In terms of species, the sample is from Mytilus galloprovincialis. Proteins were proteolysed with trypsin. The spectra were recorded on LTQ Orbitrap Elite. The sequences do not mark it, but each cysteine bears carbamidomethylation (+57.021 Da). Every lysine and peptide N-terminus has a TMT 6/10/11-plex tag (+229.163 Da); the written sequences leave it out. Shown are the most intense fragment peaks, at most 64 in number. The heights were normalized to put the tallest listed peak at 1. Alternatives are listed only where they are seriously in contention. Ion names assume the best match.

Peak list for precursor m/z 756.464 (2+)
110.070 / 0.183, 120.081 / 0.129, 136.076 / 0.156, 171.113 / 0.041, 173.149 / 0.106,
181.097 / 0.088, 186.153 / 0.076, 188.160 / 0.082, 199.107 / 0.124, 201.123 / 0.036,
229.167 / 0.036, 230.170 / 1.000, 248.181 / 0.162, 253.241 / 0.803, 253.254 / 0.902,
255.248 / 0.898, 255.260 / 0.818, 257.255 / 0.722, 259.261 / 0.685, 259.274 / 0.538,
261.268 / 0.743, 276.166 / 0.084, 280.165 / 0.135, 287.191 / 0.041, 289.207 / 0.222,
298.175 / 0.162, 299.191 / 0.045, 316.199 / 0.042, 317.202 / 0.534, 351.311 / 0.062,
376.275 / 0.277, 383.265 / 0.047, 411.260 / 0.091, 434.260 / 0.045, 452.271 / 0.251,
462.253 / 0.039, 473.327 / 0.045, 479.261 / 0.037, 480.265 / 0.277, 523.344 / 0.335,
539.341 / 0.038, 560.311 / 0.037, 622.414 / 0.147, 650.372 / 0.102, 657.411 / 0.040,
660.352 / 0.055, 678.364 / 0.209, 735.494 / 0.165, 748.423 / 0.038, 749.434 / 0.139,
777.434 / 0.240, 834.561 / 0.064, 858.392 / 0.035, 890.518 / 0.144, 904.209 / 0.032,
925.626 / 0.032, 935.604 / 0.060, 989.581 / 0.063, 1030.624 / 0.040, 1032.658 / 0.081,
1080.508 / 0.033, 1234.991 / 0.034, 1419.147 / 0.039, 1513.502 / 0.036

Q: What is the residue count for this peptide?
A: A total of 9 residues.

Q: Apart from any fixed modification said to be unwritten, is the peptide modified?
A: Negative.

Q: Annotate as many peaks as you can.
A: Imm-F 120.08, Imm-Y 136.08, intact tag 230.17, int. PTV-H2O 280.17, a1 289.21, int. PTV 298.18, b1 317.20, y1 376.28, int. PTVL 411.26, a2 452.27, b2-H2O 462.25, b2 480.27, y2 523.34, y3 622.41, a4 650.37, b4-H2O 660.35, b4 678.36, y4 735.49, a5 749.43, b5 777.43, y5 834.56, b6 890.52, y6 935.60, b7 989.58, y7 1032.66

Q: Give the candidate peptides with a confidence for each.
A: SYPTVLVFK
Match confidence: very high, 99%
Next best: nothing close